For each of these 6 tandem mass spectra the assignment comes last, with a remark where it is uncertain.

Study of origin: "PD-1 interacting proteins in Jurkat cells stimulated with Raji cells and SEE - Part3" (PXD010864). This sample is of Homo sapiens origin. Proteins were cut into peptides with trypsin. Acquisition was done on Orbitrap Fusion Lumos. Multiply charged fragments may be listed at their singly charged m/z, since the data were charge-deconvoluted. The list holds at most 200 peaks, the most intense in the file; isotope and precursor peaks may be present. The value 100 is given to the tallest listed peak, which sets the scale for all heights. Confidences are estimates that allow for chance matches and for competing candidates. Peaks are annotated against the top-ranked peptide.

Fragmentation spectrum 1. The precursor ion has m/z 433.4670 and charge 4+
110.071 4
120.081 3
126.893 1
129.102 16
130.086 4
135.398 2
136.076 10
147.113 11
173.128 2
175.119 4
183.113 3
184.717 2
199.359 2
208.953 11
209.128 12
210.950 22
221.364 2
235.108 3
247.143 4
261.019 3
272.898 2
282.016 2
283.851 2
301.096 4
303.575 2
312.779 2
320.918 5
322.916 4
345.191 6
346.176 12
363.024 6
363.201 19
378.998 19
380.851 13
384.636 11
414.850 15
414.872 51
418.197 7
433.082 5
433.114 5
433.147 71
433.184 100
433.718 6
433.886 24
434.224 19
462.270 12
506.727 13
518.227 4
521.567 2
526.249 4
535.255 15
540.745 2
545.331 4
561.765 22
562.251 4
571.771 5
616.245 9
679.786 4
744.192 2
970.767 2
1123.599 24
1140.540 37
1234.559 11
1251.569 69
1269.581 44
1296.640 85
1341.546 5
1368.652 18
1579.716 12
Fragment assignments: {"147.113": "y1+", "526.249": "y4+", "535.255": "y9++", "1140.540": "y10+", "1269.581": "y11+", "1368.652": "y12+", "363.201": "b3+", "462.270": "b4+", "679.786": "b12++", "129.102": "y1-H2O+", "130.086": "y1-NH3+", "561.765": "y10-H2O++", "1251.569": "y11-H2O+", "183.113": "b2-NH3+", "345.191": "b3-H2O+", "346.176": "b3-NH3+", "1341.546": "b12-NH3+", "235.108": "int. AY", "136.076": "Imm-Y"}
Candidate sequences:
1. KAYVEANQMLGDLIK plus a calcium ion in place of two protons (+37.947 Da), site not determined, probability 90%

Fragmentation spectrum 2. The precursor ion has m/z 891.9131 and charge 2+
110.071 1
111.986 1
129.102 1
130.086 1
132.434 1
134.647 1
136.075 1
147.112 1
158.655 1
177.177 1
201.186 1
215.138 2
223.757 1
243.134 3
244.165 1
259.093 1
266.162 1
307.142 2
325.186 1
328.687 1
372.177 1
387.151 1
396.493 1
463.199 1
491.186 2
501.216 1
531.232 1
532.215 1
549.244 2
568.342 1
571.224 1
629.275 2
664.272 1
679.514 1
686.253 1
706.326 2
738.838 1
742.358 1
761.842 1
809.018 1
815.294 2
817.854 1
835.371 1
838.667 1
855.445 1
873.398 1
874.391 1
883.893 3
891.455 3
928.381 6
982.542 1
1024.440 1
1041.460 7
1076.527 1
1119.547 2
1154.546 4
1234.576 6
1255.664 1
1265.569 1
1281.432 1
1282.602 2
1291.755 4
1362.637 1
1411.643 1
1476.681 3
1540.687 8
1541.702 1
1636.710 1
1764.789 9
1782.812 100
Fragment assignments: {"147.112": "y1+", "307.142": "y2+", "549.244": "y4+", "664.272": "y5+", "815.294": "y6+", "928.381": "y7+", "1041.460": "y8+", "1154.546": "y9+", "1282.602": "y10+", "1411.643": "y11+", "706.326": "y11++", "1540.687": "y12+", "835.371": "y13++", "243.134": "b2+", "372.177": "b3+", "501.216": "b4+", "629.275": "b5+", "742.358": "b6+", "855.445": "b7+", "1119.547": "b9+", "1234.576": "b10+", "1362.637": "b11+", "1476.681": "b12+", "1636.710": "b13+", "129.102": "y1-H2O+", "130.086": "y1-NH3+", "531.232": "y4-H2O+", "532.215": "y4-NH3+", "1024.440": "y8-NH3+", "1265.569": "y10-NH3+", "761.842": "y12-H2O++", "215.138": "a2+", "1782.812": "precursor+", "387.151": "int. EEQ", "1541.702": "y12+ iso1"}
Candidate sequences:
1. LEEEQIILEDQNC[Carbamidomethyl]K plus a sodium ion in place of a proton (+21.982 Da), site not determined, probability 90%

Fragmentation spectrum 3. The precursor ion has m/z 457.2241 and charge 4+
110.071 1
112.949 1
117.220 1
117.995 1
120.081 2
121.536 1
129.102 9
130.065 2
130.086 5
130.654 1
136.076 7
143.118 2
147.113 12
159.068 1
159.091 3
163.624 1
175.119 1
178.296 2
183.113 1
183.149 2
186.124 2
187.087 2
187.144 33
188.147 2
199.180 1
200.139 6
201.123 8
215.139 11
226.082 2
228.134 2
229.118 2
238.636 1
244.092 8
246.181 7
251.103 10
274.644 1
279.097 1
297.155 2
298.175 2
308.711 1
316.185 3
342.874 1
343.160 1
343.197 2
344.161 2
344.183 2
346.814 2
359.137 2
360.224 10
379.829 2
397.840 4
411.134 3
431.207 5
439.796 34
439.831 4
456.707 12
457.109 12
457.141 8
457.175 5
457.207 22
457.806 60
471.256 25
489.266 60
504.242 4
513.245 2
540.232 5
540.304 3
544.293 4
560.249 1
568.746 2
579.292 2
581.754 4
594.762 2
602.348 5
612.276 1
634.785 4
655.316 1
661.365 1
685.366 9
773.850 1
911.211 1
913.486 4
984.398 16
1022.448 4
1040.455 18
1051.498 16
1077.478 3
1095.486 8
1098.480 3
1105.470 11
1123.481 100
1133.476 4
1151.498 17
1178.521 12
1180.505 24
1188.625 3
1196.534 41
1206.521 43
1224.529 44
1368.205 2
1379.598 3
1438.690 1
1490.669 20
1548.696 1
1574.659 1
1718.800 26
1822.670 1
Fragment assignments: {"147.113": "y1+", "246.181": "y2+", "360.224": "y3+", "489.266": "y4+", "602.348": "y5+", "1040.455": "y9+", "634.785": "y11++", "215.139": "b2+", "316.185": "b3+", "1123.481": "b10+", "1224.529": "b11+", "129.102": "y1-H2O+", "130.086": "y1-NH3+", "343.197": "y3-NH3+", "471.256": "y4-H2O+", "1022.448": "y9-H2O+", "1379.598": "y12-H2O+", "298.175": "b3-H2O+", "540.304": "b5-H2O+", "1105.470": "b10-H2O+", "1206.521": "b11-H2O+", "187.144": "a2+", "1095.486": "a10+", "1196.534": "a11+", "201.123": "int. EV-CO", "226.082": "int. EN-H2O", "229.118": "int. EV", "244.092": "int. EN", "343.160": "int. ENV", "344.183": "int. TLE", "188.147": "a2+ iso1"}
Candidate sequences:
1. TITLEVEPSDTIENVK with a calcium ion in place of two protons (+37.947 Da); the site is not settled, probability 90%

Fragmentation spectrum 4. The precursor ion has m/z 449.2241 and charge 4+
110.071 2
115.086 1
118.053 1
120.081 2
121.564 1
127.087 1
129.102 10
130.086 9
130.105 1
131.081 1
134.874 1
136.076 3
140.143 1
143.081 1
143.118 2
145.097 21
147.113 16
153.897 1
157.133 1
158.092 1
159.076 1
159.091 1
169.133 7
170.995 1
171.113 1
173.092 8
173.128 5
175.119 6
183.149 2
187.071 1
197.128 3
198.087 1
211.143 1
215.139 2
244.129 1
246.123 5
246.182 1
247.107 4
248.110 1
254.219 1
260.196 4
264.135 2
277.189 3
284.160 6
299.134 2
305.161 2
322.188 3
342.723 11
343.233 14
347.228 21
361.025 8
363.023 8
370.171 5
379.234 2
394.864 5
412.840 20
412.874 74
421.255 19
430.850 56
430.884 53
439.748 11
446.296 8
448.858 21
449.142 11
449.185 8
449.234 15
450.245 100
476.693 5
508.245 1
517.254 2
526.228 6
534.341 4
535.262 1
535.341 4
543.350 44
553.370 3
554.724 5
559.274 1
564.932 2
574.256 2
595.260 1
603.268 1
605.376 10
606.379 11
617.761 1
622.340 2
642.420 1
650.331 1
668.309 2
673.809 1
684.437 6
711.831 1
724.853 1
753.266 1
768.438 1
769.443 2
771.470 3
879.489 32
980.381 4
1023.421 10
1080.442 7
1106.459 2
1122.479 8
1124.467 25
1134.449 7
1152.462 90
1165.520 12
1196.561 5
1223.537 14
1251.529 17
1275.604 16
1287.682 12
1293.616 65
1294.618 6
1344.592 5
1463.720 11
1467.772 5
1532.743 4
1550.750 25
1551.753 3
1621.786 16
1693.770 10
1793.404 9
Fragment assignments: none
Candidate sequences: no confident match

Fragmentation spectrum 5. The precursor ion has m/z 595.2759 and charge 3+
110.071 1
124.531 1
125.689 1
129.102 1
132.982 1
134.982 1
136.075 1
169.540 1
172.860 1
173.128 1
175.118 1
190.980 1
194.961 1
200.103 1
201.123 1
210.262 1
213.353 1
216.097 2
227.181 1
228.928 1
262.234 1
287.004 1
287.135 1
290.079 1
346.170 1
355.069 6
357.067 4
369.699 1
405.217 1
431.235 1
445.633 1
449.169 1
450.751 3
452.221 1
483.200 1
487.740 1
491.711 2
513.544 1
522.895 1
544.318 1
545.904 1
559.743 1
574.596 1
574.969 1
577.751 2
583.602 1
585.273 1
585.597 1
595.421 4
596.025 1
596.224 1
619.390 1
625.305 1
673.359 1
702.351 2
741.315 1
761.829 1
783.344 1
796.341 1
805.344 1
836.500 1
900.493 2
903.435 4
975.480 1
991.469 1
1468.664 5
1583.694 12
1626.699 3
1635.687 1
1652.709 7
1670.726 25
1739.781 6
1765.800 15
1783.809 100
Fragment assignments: {"175.118": "y1+", "431.235": "y3+", "544.318": "y4+", "673.359": "y5+", "1468.664": "y12+", "1583.694": "y13+", "1670.726": "y14+", "201.123": "b2+", "491.711": "b9++", "783.344": "y13-H2O++", "1652.709": "y14-H2O+", "483.200": "b9-NH3++", "796.341": "b14-H2O++", "173.128": "a2+", "1783.809": "precursor+"}
Candidate sequences:
1. LSDDNTIGKEEIQQR, carrying a calcium ion in place of two protons (+37.947 Da) at an undetermined site, probability 40%

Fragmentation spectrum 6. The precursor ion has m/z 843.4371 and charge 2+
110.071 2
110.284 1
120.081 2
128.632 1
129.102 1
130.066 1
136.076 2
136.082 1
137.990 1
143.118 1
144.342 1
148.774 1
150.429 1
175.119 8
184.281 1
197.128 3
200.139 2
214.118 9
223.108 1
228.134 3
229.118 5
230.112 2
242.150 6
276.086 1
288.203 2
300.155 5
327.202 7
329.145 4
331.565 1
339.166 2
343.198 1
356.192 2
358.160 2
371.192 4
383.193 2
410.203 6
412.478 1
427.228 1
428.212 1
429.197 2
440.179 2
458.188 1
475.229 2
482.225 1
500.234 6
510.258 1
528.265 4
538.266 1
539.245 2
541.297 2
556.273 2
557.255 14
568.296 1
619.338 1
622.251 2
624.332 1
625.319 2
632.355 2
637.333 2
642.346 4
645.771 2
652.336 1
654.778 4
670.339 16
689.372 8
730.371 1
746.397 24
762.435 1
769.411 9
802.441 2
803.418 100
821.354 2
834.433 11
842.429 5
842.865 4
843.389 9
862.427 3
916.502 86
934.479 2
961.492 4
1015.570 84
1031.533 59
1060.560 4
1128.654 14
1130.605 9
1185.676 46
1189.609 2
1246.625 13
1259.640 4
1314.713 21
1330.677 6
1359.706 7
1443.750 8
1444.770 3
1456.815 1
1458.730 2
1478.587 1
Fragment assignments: {"175.119": "y1+", "762.435": "y6+", "934.479": "y8+", "1031.533": "y9+", "1130.605": "y10+", "1259.640": "y11+", "1330.677": "y12+", "1458.730": "y13+", "228.134": "b2+", "356.192": "b3+", "427.228": "b4+", "556.273": "b5+", "339.166": "b3-NH3+", "410.203": "b4-NH3+", "538.266": "b5-H2O+", "539.245": "b5-NH3+", "637.333": "b6-H2O+", "200.139": "a2+", "834.433": "precursor-H2O++", "120.081": "Imm-F"}
Candidate sequences:
1. QVQAEVPGS[Formyl]PIFVMR, probability 85%
Modified residues: formylation on S9
Molecular formula: C75H120N20O22S
Stretches of unproven order: Q1-V2, G8-S9, P10-M14